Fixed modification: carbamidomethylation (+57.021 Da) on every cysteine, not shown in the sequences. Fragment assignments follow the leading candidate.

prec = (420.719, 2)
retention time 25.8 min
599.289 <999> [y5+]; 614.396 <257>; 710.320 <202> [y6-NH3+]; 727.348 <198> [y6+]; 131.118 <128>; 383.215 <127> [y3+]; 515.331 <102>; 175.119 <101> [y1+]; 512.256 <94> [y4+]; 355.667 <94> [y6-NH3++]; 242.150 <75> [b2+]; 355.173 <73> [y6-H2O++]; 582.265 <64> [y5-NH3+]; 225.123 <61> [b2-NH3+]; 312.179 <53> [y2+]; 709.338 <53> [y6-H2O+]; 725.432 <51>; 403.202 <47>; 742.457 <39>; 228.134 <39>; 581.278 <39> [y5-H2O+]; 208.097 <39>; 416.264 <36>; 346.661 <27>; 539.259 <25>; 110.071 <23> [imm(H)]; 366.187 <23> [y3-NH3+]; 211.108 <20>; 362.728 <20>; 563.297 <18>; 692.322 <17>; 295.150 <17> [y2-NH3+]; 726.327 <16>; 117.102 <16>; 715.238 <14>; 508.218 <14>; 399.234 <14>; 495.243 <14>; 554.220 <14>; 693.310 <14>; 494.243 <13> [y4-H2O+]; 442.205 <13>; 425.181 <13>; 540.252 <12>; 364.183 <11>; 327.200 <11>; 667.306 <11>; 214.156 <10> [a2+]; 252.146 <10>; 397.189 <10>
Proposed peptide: LQSEAHR (almost certain, 99%)
Share of listed intensity explained: 68%; Backbone bonds with an ion: 6 of 6; From protein: Fascin (Fscn1, P85845); Location: 103-109; Measured neutral mass: 839.423 Da; Order taken from the database: none

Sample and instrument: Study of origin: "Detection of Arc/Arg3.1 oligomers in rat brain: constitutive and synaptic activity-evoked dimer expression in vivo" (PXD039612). Organism of origin: Rattus norvegicus. Digest: trypsin. How were the spectra acquired? On Orbitrap Exploris 480, using HCD.